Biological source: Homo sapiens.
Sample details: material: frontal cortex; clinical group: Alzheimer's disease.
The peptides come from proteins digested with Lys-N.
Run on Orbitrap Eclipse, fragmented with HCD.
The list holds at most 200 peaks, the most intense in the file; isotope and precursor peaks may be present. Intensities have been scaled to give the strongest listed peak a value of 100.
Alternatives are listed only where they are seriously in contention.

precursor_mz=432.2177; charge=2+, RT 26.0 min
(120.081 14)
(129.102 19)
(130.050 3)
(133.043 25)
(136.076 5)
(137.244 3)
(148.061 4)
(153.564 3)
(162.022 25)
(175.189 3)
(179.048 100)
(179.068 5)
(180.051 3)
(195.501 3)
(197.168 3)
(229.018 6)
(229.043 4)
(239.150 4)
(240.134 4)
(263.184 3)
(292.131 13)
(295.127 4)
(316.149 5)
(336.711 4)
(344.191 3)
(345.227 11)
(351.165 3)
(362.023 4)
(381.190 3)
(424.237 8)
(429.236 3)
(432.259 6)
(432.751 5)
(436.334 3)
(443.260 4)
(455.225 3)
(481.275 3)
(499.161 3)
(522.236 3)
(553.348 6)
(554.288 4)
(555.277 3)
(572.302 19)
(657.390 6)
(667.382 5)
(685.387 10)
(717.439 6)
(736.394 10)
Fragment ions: 179.048 y1 | 292.131 y2 | 344.191 b3 | 443.260 b4 | 572.302 b5 | 685.387 b6 | 239.150 b2-H2O | 240.134 b2-NH3 | 554.288 b5-H2O | 555.277 b5-NH3 | 667.382 b6-H2O | 657.390 a6 | 316.149 int SVE | 429.236 int SVEL | 133.043 C(cam) immonium | 180.051 y1 isotope
Proposed peptides:
#1 KQSVELC[+57.0215] [confident, 99%]
Theoretical neutral mass: 862.4219 Da
Precursor error: -1.2 ppm
Matched intensity: 53%
Bonds covered: 4 of 6
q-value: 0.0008
From protein: Clathrin heavy chain 1 (CLTC, Q00610)
Taxon: Homo sapiens
Residues the ladder does not order: K1-S3